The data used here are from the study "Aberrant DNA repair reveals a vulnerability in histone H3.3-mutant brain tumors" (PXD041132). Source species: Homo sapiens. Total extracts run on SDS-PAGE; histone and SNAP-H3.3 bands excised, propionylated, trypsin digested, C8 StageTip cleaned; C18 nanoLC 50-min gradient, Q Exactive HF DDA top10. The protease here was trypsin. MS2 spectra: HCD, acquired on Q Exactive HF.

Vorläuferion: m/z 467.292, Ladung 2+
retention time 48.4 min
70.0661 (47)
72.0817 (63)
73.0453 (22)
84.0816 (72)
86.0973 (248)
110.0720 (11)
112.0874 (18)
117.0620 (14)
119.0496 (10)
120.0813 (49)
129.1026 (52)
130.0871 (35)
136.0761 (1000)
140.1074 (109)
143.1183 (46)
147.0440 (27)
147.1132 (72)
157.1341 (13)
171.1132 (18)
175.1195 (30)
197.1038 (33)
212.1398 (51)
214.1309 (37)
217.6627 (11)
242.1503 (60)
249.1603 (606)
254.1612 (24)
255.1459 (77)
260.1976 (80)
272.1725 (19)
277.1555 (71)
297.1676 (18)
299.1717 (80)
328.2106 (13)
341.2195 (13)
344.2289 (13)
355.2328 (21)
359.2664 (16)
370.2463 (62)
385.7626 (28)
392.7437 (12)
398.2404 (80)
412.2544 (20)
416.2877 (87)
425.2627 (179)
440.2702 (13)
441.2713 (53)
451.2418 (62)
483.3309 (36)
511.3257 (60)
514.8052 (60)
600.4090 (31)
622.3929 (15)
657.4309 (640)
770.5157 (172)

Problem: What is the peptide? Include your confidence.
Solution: YLGK[+56.0262]GVLK
Estimated probability: 0.90

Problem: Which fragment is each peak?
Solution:
147.1132  y1
260.1976  y2
359.2664  y3
416.2877  y4
600.4090  y5
657.4309  y6
770.5157  y7
385.7626  y7^2
277.1555  b2
129.1026  y1-18
130.0871  y1-17
249.1603  a2
143.1183  internal-LG-28
171.1132  internal-LG
242.1503  internal-GK[+56.0262]
299.1717  internal-GK[+56.0262]G
341.2195  internal-K[+56.0262]GV
355.2328  internal-LGK[+56.0262]
398.2404  internal-GK[+56.0262]GV
412.2544  internal-LGK[+56.0262]G
72.0817  immonium V
84.0816  immonium K-17
86.0973  immonium L/I
136.0761  immonium Y

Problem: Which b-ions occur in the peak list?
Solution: b2.